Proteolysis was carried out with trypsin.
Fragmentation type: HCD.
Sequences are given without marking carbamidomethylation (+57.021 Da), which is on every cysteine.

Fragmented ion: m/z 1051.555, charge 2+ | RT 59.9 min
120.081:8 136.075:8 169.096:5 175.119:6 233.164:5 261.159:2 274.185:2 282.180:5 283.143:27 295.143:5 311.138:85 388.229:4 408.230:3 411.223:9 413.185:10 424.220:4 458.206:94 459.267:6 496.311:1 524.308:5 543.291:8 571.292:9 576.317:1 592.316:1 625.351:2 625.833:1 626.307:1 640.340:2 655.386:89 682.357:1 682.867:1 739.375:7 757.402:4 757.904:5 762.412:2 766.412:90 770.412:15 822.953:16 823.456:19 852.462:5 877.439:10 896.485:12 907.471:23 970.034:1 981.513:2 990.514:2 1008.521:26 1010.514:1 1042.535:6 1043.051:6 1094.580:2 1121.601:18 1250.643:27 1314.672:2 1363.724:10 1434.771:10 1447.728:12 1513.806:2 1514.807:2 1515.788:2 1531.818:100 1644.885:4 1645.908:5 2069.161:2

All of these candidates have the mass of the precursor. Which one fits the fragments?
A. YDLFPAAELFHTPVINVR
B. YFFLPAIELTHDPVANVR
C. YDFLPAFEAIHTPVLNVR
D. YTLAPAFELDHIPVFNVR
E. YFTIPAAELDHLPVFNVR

B: YFFLPAIELTHDPVANVR. Ion types: b and y; matched: 4 for A, 28 for B, 4 for C, 4 for D and 6 for E.

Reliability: confident, 99%
Identified fragments:
175.119,y1
274.185,y2
388.229,y3
459.267,y4
655.386,y6
770.412,y7
907.471,y8
1008.521,y9
1121.601,y10
1250.643,y11
625.833,y11^2
1363.724,y12
682.357,y12^2
1434.771,y13
1531.818,y14
766.412,y14^2
1644.885,y15
822.953,y15^2
896.485,y16^2
970.034,y17^2
311.138,b2
458.206,b3
571.292,b4
739.375,b6
852.462,b7
981.513,b8
1094.580,b9
1447.728,b12
990.514,y9-H2O
1513.806,y14-H2O
1514.807,y14-NH3
757.402,y14-H2O^2
757.904,y14-NH3^2
1314.672,b11-H2O
283.143,a2
543.291,a4
1042.535,p-H2O^2
1043.051,p-NH3^2
169.096,int. PA
233.164,int. FL-CO
261.159,int. FL
282.180,int. LPA
295.143,int. FF
408.230,int. FFL
411.223,int. PAIE
524.308,int. PAIEL
625.351,int. PAIELT
120.081,imm(F)
136.075,imm(Y)
823.456,y15^2 13C